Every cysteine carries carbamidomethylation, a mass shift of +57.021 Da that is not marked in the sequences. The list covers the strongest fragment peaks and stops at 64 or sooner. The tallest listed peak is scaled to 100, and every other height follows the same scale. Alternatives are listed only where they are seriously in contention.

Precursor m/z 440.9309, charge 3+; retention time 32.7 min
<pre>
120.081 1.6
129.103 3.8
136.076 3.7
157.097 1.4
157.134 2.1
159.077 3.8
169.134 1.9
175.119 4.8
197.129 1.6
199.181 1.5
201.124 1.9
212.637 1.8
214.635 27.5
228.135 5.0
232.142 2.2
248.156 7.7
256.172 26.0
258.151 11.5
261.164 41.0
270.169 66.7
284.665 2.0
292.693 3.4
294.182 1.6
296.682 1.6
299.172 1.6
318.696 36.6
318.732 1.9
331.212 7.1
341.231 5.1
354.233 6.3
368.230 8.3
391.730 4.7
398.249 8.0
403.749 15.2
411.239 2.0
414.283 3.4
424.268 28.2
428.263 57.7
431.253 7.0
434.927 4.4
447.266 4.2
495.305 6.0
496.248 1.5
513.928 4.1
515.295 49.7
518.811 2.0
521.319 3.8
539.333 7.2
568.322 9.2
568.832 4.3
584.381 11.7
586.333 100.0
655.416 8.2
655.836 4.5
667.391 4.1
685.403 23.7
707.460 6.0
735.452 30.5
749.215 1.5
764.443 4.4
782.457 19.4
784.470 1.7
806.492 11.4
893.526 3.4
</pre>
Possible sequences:
#1 RAITPPVASPVGR (99%)
Calculated mass: 1319.7674 Da
Matched intensity: 84%
Observed mass: 1319.771 Da
Residues the ladder does not order: R1-I3, T4-P5
Labelled peaks:
175.119 y1
232.142 y2
331.212 y3
428.263 y4
214.635 y4^2
515.295 y5
258.151 y5^2
586.333 y6
685.403 y7
782.457 y8
391.730 y8^2
341.231 b3
539.333 b5
270.169 b5^2
318.696 b6^2
735.452 b7
368.230 b7^2
806.492 b8
403.749 b8^2
893.526 b9
447.266 b9^2
411.239 y4-NH3
568.322 y6-H2O
284.665 y6-H2O^2
667.391 y7-H2O
764.443 y8-H2O
431.253 y9-H2O^2
424.268 b4-H2O
212.637 b4-H2O^2
521.319 b5-H2O
261.164 b5-H2O^2
707.460 a7
434.927 prec-H2O^3
129.103 int VG-CO
157.097 int VG
159.077 int AS
169.134 int PV-CO
197.129 int PV
294.182 int PPV

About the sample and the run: The sample comes from Homo sapiens. enzyme=trypsin. MS2 fragmentation method: HCD.